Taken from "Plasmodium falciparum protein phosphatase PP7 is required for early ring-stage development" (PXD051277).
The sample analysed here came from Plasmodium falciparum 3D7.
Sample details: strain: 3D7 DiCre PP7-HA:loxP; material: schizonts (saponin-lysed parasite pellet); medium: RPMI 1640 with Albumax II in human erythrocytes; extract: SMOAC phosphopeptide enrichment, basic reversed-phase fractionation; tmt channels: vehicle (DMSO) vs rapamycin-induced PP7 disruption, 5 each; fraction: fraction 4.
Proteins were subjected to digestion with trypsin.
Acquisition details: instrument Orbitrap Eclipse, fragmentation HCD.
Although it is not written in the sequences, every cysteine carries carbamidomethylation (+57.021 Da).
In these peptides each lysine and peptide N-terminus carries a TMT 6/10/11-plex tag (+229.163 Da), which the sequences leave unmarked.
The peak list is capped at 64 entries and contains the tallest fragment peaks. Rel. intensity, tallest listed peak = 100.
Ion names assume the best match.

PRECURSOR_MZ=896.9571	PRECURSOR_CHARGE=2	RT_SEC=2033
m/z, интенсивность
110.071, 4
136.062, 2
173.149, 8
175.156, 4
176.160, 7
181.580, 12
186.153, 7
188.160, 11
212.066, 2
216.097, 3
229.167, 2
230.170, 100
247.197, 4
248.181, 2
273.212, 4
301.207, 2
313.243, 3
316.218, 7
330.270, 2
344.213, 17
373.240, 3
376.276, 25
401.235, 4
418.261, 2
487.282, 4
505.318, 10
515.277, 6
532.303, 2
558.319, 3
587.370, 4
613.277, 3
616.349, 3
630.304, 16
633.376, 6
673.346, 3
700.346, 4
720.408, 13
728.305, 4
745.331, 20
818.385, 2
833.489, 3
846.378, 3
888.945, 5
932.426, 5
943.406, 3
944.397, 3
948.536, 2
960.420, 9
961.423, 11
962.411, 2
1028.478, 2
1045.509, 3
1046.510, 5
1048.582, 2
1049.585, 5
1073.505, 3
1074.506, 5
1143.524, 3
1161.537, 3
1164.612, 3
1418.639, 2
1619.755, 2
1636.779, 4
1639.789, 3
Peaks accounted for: 230.17 = intact tag, 376.28 = y_1, 745.33 = b_5, 344.21 = b_1, 630.30 = b_4, 720.41 = y_4, 505.32 = y_2, 960.42 = b_7, 316.22 = a_1, 515.28 = b_3, 633.38 = y_3, 932.43 = a_7, 401.24 = b_2, 728.31 = b_5-NH3, 487.28 = a_3, 846.38 = b_6, 1045.51 = a_8, 616.35 = y_3-NH3, 833.49 = y_5, 373.24 = a_2, 1073.51 = b_8, 613.28 = b_4-NH3, 1048.58 = y_7, 818.39 = a_6
Proposed peptide: NGNDDTNLSQEK (confidence 0.99)
Mods: only the fixed ones | Molecular formula: C67[13C]8H123N19[15N]2O29 | Monoisotopic mass: 1791.9005 Da | Mass error: -0.5 ppm | Matched intensity: 62% | Taxon: Plasmodium falciparum | Measured neutral mass: 1791.900 Da | Order taken from the database: none